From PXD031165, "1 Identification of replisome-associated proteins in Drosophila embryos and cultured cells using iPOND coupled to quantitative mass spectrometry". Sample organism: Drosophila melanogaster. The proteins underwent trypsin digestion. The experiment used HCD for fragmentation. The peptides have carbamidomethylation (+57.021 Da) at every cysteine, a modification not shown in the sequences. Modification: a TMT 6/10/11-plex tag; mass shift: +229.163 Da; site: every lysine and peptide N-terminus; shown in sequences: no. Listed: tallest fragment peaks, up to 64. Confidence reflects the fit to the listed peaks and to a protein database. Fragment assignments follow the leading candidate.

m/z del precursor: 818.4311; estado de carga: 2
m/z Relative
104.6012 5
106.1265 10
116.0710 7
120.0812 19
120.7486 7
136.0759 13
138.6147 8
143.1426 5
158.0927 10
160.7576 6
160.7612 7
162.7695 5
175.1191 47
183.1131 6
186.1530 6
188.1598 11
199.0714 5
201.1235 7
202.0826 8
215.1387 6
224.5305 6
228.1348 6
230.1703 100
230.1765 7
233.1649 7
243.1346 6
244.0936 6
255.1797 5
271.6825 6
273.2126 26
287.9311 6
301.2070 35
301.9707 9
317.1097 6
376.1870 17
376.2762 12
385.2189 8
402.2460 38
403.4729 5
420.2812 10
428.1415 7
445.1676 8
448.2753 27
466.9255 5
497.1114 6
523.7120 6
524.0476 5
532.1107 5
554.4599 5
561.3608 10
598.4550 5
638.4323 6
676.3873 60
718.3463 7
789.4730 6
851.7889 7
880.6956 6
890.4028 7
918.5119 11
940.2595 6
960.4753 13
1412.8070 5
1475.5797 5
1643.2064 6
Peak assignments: 120.0812 [immonium F]; 158.0927 [y1-NH3]; 175.1191 [y1]; 202.0826 [internal SN]; 215.1387 [internal IE-CO]; 228.1348 [internal QV]; 230.1703 [cleaved tag]; 243.1346 [internal IE]; 244.0936 [internal DQ]; 273.2126 [a1]; 301.2070 [b1]; 317.1097 [internal SND]; 376.1870 [internal FLD]; 385.2189 [y3-NH3]; 402.2460 [y3]; 420.2812 [a2]; 445.1676 [internal SNDQ]; 448.2753 [b2]; 561.3608 [b3]; 676.3873 [b4]; 718.3463 [y6]; 789.4730 [b5]; 918.5119 [b6]; 960.4753 [y8]
Peptide: AFLDIESNDQVR (0.99)
Molecular formula: C68[13C]4H115N18[15N]O24 | Precursor error: +0.6 ppm | Backbone bonds with an ion: 8 of 11 | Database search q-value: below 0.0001 | Source protein: Mitochondrial fission 1 protein (Fis1, B7YZT2) | Position in protein: 96-107 | Species: Drosophila melanogaster | Order not shown by the fragments: S7-D9, Q10-V11